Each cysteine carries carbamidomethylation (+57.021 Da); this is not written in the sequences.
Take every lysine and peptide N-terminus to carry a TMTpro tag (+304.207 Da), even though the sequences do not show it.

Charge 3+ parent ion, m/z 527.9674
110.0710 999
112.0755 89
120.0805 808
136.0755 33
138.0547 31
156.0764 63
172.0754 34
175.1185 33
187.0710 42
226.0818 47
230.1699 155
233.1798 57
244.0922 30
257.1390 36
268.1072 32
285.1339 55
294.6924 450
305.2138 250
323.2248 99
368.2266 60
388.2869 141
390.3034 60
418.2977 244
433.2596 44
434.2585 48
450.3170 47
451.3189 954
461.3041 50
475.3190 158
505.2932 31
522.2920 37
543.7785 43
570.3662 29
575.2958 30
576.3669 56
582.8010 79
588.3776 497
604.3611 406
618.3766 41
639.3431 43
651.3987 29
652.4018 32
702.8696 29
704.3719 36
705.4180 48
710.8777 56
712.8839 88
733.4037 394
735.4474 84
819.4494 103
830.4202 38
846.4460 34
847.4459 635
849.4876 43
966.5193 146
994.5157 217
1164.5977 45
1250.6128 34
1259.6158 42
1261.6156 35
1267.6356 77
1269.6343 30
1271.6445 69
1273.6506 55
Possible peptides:
  LGEQ(deam)NFHK, 99%
Mods: deamidation on Q4
Theoretical neutral mass: 1580.8808 Da
Mass error: -0.3 ppm
Explained intensity: 79%
Cleavages seen: 7 of 7
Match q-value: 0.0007
Protein: Collagen alpha-2(VI) chain (COL6A2, P12110)
Residues: 844-851
Organism: Homo sapiens
Stretches of unproven order: none
Marked peaks: 110.07: H immonium | 120.08: F immonium | 187.07: int GE | 244.09: int Q(deam)N | 257.14: int FH-CO | 285.13: int FH | 294.69: y2 2+ | 305.21: tag ion | 368.23: y3 2+ | 390.30: a1 | 418.30: b1 | 451.32: y1 | 475.32: b2 | 522.29: precursor-NH3 3+ | 570.37: y2-H2O | 576.37: a3 | 582.80: y7 2+ | 588.38: y2 | 604.36: b3 | 733.40: b4 | 735.45: y3 | 819.45: a5 | 830.42: b5-NH3 | 847.45: b5 | 849.49: y4 | 966.52: a6 | 994.52: b6 | 1164.60: y7

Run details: Taxonomy: Homo sapiens. Digestion was done with trypsin. Instrument = Orbitrap Exploris 480; fragmentation = HCD.